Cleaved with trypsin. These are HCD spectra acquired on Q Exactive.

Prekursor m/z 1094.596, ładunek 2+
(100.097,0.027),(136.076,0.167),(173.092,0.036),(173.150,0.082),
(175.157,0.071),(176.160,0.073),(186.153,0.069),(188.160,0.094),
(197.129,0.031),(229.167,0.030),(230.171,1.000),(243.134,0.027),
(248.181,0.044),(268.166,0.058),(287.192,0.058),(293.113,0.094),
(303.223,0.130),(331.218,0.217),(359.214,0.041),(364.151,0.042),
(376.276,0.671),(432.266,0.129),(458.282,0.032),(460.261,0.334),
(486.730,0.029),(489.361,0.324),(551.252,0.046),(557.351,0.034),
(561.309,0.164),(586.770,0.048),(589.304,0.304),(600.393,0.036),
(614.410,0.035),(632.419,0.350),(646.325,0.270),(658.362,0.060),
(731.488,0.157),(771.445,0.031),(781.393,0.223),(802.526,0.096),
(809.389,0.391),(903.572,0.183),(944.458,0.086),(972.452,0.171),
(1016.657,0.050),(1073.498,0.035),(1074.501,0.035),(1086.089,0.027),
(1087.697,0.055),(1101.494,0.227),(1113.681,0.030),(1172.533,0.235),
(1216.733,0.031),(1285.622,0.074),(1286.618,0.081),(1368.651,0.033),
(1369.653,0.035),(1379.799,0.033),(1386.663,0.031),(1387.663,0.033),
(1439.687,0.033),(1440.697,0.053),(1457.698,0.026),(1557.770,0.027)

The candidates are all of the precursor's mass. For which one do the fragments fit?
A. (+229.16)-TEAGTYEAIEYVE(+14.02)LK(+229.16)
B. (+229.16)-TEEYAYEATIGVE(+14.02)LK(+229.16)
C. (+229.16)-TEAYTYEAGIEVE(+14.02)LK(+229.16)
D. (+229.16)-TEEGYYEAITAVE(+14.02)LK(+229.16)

D
The number of matched b and y ions is 7 for A, 8 for B, 7 for C and 21 for D.

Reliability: probable
Peak identities:
- 376.276: y(1)
- 489.361: y(2)
- 632.419: y(3)
- 731.488: y(4)
- 802.526: y(5)
- 903.572: y(6)
- 1016.657: y(7)
- 1087.697: y(8)
- 1216.733: y(9)
- 1379.799: y(10)
- 331.218: b(1)
- 460.261: b(2)
- 589.304: b(3)
- 646.325: b(4)
- 809.389: b(5)
- 972.452: b(6)
- 1101.494: b(7)
- 1172.533: b(8)
- 1285.622: b(9)
- 1386.663: b(10)
- 1457.698: b(11)
- 614.410: y(3)-H2O
- 1368.651: b(10)-H2O
- 1439.687: b(11)-H2O
- 303.223: a(1)
- 432.266: a(2)
- 561.309: a(3)
- 781.393: a(5)
- 944.458: a(6)
- 1073.498: a(7)
- 1086.089: p-NH3²⁺
- 173.092: internal TA
- 243.134: internal VE(+14.02)
- 293.113: internal YE
- 364.151: internal YEA
- 136.076: Y immonium
- 230.171: whole tag
- 1074.501: a(7) isotope
- 1286.618: b(9) isotope
- 1369.653: b(10)-H2O isotope
- 1387.663: b(10) isotope
- 1440.697: b(11)-H2O isotope